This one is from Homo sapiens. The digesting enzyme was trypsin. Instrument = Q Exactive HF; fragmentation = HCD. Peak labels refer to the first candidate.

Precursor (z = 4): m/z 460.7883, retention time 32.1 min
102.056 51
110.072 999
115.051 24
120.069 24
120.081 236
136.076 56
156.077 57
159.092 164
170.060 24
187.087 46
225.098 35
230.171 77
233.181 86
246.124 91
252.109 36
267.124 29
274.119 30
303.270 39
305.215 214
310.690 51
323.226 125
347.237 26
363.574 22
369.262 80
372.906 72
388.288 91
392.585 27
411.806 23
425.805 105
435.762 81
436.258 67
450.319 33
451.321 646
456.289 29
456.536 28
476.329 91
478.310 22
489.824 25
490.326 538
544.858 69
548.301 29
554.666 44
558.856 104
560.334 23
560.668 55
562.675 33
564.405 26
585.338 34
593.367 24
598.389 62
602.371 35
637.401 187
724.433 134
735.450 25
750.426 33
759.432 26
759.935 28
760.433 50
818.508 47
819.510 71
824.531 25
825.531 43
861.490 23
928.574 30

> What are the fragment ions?
102.056 -> imm E, 110.072 -> imm H, 159.092 -> imm W, 225.098 -> int HS, 246.124 -> int SW-CO, 274.119 -> int SW, 305.215 -> whole tag, 310.690 -> y2-NH3++, 369.262 -> b1++, 372.906 -> b4+++, 425.805 -> b2++, 451.321 -> y1, 456.289 -> precursor-H2O++++, 456.536 -> precursor-NH3++++, 490.326 -> b3++, 558.856 -> b4++, 593.367 -> b5-H2O++, 602.371 -> b5++, 637.401 -> y2, 724.433 -> y3, 861.490 -> y4

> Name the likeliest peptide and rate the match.
(tmtpro)-K(tmtpro)LEHSWK(tmtpro)
Chance of being right: 0.99

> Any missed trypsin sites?
Total missed: 1 (after K1).

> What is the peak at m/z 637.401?
The signal at m/z 637.401 corresponds to y2, namely the last 2 residues (WK), charge 1+.

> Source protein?
Phosphatidylinositol 4-phosphate 5-kinase type-1 alpha (PIP5K1A, Q99755), residues 414 to 420; it is shared, with other genes numbering 2.

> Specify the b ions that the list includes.
b1, b2, b3, b4 and b5.